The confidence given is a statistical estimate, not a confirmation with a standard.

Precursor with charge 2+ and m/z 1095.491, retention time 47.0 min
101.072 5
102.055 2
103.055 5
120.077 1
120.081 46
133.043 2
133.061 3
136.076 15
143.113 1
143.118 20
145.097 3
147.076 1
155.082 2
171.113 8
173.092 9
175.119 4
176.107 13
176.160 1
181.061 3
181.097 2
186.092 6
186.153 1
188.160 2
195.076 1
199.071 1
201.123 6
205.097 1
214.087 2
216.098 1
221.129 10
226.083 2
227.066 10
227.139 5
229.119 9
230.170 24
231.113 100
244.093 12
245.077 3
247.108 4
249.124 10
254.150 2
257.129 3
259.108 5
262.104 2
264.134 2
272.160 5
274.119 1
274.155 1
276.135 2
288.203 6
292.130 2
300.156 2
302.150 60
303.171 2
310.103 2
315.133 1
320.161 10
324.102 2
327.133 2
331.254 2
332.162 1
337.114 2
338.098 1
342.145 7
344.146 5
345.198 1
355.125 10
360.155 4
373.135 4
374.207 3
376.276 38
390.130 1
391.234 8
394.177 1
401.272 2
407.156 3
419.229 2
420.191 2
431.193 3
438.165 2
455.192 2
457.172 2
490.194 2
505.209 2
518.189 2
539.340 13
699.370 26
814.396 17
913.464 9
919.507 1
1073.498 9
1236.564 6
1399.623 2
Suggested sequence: FTAVEDQYYC[+57.0215]VDC[+57.0215]YK[+229.1629]
Estimated probability: 99%
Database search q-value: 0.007
Protein match: Four and a half LIM domains protein 1 (Fhl1, P97447)
Residues: 200-214
Taxon: Mus musculus
Neutral mass: 2188.967 Da
Stretches of unproven order: F1-T2, E5-Q7
Peak identities:
101.072  Imm-Q
102.055  Imm-E
120.081  Imm-F
133.043  Imm-C(cam)
136.076  Imm-Y
143.118  int. AV-CO
145.097  int. TA-CO
155.082  int. TA-H2O
171.113  int. AV
173.092  int. TA
201.123  int. VE-CO
216.098  int. DQ-CO
221.129  a2
227.066  int. ED-H2O
229.119  int. VE
230.170  whole tag
231.113  b2-H2O
244.093  int. DQ
245.077  int. ED
249.124  b2
254.150  int. TAV-H2O
264.134  int. QY-CO
272.160  int. TAV
292.130  int. QY
300.156  int. AVE
302.150  b3-H2O
320.161  b3
324.102  int. YC[+57.0215]
327.133  int. YY
344.146  int. VED
355.125  int. EDQ-H2O
373.135  int. EDQ
376.276  y1
391.234  a4
407.156  int. DQY
419.229  b4
455.192  int. QYY
539.340  y2
699.370  y3
814.396  y4
913.464  y5
1073.498  y6
1236.564  y7
1399.623  y8

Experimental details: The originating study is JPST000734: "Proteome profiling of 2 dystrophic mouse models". The sample originates from Mus musculus. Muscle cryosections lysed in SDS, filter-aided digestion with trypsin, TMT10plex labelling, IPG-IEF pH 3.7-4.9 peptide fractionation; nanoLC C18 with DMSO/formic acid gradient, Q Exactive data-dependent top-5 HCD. The sample: strain: C57BL/6 background; material: tibialis anterior muscle; health: mixed: healthy and Duchenne muscular dystrophy models; time: 16 weeks of age; multiplexed genotypes: wild type, mdx, mdx52 (3 mice each); fraction: IEF fraction 19. The sample was digested using trypsin. MS instrument: Q Exactive | fragmentation: HCD.